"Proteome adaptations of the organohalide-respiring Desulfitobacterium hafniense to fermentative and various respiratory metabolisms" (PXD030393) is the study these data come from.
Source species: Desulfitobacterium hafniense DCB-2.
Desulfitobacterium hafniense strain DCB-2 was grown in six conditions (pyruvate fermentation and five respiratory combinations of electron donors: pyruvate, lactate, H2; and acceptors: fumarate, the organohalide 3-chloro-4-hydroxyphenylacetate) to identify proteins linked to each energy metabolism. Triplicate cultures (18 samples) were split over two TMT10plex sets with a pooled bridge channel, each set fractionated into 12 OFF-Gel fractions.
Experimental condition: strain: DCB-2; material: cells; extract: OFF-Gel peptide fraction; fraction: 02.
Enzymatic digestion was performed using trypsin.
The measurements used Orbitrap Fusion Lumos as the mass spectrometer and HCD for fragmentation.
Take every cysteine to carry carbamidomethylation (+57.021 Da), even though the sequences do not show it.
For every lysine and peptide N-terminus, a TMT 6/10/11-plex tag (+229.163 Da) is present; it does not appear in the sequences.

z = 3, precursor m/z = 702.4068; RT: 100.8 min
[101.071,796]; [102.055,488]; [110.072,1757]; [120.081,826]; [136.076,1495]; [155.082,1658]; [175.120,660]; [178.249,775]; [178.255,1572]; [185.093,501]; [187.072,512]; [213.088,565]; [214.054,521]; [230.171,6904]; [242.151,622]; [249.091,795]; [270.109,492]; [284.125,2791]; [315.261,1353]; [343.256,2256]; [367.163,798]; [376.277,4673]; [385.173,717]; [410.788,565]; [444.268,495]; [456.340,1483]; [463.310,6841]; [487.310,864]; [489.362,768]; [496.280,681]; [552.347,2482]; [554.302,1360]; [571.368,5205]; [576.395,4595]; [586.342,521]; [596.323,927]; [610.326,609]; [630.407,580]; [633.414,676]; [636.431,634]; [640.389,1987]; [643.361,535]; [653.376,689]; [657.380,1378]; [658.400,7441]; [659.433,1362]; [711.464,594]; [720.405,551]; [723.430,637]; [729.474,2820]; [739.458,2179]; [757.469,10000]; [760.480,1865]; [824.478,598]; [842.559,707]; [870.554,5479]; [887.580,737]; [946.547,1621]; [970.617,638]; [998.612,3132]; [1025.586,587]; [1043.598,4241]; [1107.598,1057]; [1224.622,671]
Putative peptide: LIDSVIQPGETM(+15.99)LSK
Est. probability: 0.99
Chemical formula: C87[13C]8H163N19[15N]2O29S | Calculated monoisotopic mass: 2104.1855 Da | Mass error: +6.2 ppm | Bond coverage: 12 of 14 | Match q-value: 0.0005 | From protein: Non-specific serine/threonine protein kinase (Dhaf_2499, B8FUB3) | Species: Desulfitobacterium hafniense | Neutral mass: 2104.199 Da
Peak annotations: 376.277: y1+ | 463.310: y2+ | 576.395: y3+ | 723.430: y4+ | 824.478: y5+ | 1107.598: y8+ | 554.302: y8++ | 343.256: b1+ | 456.340: b2+ | 571.368: b3+ | 658.400: b4+ | 757.469: b5+ | 870.554: b6+ | 998.612: b7+ | 659.433: y4-CH4SO+ | 760.480: y5-CH4SO+ | 946.547: y7-CH4SO+ | 1043.598: y8-CH4SO+ | 640.389: b4-H2O+ | 739.458: b5-H2O+ | 315.261: a1+ | 630.407: a4+ | 729.474: a5+ | 842.559: a6+ | 970.617: a7+ | 155.082: internal-PG | 187.072: internal-GE | 242.151: internal-IQ | 249.091: internal-TM(+15.99) | 284.125: internal-PGE | 385.173: internal-PGET | 101.071: immonium Q | 102.055: immonium E | 230.171: intact tag